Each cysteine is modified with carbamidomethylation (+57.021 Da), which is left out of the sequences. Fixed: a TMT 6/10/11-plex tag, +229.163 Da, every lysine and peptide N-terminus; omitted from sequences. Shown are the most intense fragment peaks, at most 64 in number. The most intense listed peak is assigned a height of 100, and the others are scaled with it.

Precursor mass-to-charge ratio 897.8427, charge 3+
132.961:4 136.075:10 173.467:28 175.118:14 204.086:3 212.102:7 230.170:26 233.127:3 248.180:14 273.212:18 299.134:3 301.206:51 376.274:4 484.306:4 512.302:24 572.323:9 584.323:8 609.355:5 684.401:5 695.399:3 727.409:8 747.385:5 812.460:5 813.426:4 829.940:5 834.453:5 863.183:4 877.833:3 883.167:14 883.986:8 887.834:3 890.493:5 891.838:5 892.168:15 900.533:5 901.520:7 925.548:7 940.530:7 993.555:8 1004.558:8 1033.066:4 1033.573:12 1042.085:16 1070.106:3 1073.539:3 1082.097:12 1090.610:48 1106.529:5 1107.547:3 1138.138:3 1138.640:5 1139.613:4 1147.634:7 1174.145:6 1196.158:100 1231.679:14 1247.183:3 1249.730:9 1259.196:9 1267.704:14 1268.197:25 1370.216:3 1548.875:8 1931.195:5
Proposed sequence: APNPPPSPRPTTPQVIQGPIIER (0.99)
Modifications: only the fixed ones | Chemical formula: C118[13C]4H200N33[15N]O34 | Matched intensity: 70% | Cleavages seen: 15 of 22 | Species: Chaetomium thermophilum | Residues whose order the peaks leave open: P6-S7, P8-R9, P10-T12, P13-Q14, P19-I20, I21-E22
What each peak is:
ion	m/z
y1+	175.12
internal-PN	212.10
cleaved tag	230.17
a1+	273.21
b1+	301.21
a3+	484.31
b3+	512.30
b9++	572.32
b4+	609.36
y6+	684.40
y20+++	727.41
y7+	812.46
b14++	834.45
b15++	883.99
b7+	890.49
p-H2O+++	891.84
p-NH3+++	892.17
y16++	901.52
y8+	925.55
b16++	940.53
y18++	993.56
b17++	1004.56
b18++	1033.07
y19-NH3++	1033.57
y19++	1042.09
y20-NH3++	1082.10
y20++	1090.61
b20++	1138.14
y21-H2O++	1138.64
y21++	1147.63
y22++	1196.16
y11+	1249.73
b22++	1259.20
y14+	1548.88

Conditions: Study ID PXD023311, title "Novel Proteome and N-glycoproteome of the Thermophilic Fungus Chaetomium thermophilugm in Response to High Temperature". The sample analysed here came from Thermochaetoides thermophila. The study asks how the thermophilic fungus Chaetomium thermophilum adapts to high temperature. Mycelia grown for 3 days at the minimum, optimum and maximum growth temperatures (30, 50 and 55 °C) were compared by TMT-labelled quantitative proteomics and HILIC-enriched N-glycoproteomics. The sample: strain: CGMCC 3.17990; material: mycelium; medium: CCM medium; time: 3 days growth; temperature: 30, 50 and 55 °C mixed in one TMT set; fraction: 18. The protein sample was treated with trypsin for digestion. MS2 spectra: HCD, acquired on Q Exactive Plus.